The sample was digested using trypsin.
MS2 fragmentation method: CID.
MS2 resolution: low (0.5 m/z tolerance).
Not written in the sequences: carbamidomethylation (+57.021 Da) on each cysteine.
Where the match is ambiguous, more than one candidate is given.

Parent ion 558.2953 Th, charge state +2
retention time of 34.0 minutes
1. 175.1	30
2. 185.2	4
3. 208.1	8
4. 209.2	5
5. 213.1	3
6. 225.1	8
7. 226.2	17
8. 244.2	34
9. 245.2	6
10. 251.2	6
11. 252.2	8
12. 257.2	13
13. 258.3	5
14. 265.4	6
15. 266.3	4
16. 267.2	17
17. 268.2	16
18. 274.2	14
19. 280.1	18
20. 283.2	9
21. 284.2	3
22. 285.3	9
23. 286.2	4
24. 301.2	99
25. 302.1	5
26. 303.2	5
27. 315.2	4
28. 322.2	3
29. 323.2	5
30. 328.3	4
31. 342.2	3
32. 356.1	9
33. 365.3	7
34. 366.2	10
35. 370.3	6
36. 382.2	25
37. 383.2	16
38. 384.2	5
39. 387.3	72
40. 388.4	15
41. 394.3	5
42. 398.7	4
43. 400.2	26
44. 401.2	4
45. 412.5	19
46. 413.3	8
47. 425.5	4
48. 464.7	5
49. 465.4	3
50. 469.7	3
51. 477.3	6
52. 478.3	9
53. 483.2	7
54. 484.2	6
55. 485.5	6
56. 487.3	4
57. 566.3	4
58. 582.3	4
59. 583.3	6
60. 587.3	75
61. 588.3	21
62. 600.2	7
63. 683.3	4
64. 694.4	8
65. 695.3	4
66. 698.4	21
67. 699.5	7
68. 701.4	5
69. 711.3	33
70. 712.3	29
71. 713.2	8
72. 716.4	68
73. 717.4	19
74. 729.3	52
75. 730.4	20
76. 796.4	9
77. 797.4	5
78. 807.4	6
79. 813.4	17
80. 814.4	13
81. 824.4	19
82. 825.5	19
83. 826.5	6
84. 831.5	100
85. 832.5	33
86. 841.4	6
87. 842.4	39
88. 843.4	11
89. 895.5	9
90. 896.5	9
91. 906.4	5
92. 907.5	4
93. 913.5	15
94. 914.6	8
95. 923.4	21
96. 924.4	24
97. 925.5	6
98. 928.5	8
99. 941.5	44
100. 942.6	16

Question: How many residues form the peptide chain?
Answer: Number of residues: 9.

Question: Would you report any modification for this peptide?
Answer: No.

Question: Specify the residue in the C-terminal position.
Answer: Arginine, symbol R.

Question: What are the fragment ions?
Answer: y1 (175.1) | y2 (274.2) | y3 (387.3) | y5 (587.3) | y6 (716.4) | y7 (831.5) | b2 (285.3) | b3 (400.2) | b5 (600.2) | b6 (729.3) | b7 (842.4) | b8 (941.5) | y3-NH3 (370.3) | y6-H2O (698.4) | y7-H2O (813.4) | b2-H2O (267.2) | b3-H2O (382.2) | b5-H2O (582.3) | b5-NH3 (583.3) | b6-H2O (711.3) | b7-H2O (824.4) | b7-NH3 (825.5) | b8-H2O (923.4) | b8-NH3 (924.4) | a8 (913.5) | a2 or y2-NH3 (257.2) | y3 13C (388.4) | b3 13C (401.2) | y5 13C (588.3) | y6 13C (717.4) | b6 13C (730.4) | b7-NH3 13C (826.5) | y7 13C (832.5) | b7 13C (843.4) | b8-NH3 13C (925.5) | b8 13C (942.6)

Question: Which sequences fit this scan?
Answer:
* QRDEAEIVR (firm)

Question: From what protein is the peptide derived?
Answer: Peptide methionine sulfoxide reductase MsrA (msrA, Q6MP12, Bdellovibrio bacteriovorus), residues 139 to 147.